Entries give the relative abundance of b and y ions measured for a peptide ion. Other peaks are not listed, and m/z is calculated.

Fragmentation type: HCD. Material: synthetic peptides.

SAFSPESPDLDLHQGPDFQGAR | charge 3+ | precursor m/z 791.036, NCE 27
159.0764 79 b2
175.1190 14 y1
303.1775 7 y3
306.1448 192 b3
347.1694 4 y6++
393.1768 145 b4
431.2361 6 y4
490.2296 4 b5
556.7653 21 y10++
578.3045 54 y5
613.3073 71 y11++
619.2722 7 b6
670.8207 18 y12++
706.3043 7 b7
727.3628 34 y13++
784.8762 14 y14++
790.3842 28 y7
833.4026 233 y15++
847.4057 116 y8
876.9186 218 y16++
941.4399 85 y17++
975.4643 50 y9
989.9663 999 y18++
1033.4823 314 y19++
1107.0165 68 y20++
1112.5232 36 y10
1225.6073 33 y11
1340.6342 15 y12
1453.7183 6 y13

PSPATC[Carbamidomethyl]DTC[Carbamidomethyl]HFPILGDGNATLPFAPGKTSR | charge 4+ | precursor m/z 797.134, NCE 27
175.1190 74 y1
185.0921 158 b2
323.1876 46 y6++
353.1819 43 b4
480.7667 521 y9++
537.3087 70 y10++
564.2159 125 b10++
637.7501 118 b11++
645.3679 338 y6
708.8834 90 y14++
716.4050 57 y7
742.8185 162 b13++
794.9075 137 y16++
799.3605 119 b14++
851.4496 160 y17++
863.4734 78 y8
885.3847 41 b16++
907.9916 53 y18++
913.8954 39 b17++
956.5180 408 y19++
960.5261 999 y9
970.9169 103 b18++
1001.1480 255 y28+++
1006.4355 79 b19++
1030.0522 54 y20++
1056.9594 91 b20++
1073.6102 95 y10
1113.5013 58 b21++
1174.6578 48 y11

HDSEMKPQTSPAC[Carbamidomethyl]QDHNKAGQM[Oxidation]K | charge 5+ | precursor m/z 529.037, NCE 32
147.1128 277 y1
253.0931 741 b2
294.1482 169 y2
465.2347 334 y8++
469.1678 430 b4
479.2282 635 y4
500.8943 342 y13+++
522.7482 474 y9++
527.7347 419 b9++
529.9049 603 y14+++
550.2654 198 y5
571.2507 959 b10++
586.7775 344 y10++
600.2083 402 b5
617.2579 188 b16+++
655.2957 625 b12++
666.7928 999 y11++
702.3113 339 y12++
750.8378 699 y13++

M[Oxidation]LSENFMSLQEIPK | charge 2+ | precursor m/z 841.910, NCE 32
147.1128 208 y1
244.1656 999 y2
261.1267 646 b2
348.1588 157 b3
357.2496 153 y3
486.2922 127 y4
614.3508 148 y5
738.3127 75 b6
814.4669 332 y7
945.5074 351 y8
1092.5758 161 y9
1206.6188 178 y10
1335.6613 227 y11
1422.6934 255 y12